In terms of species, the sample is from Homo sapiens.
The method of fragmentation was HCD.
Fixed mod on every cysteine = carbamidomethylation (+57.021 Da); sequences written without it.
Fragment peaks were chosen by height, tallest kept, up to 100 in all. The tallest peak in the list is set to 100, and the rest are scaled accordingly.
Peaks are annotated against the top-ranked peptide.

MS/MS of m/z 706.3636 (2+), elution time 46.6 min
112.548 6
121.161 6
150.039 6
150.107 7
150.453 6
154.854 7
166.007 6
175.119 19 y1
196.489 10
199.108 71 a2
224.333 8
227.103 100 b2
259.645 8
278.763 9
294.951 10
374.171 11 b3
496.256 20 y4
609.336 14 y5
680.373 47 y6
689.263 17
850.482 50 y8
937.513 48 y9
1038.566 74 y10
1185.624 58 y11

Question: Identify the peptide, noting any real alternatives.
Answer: PEFTSGLAIASYR 99%

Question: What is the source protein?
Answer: Interferon-induced protein with tetratricopeptide repeats 2 (IFIT2, P09913), residues 172 to 184.

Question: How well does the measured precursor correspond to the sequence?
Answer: Compared with the calculated m/z (706.3644), the error amounts to -1.2 ppm.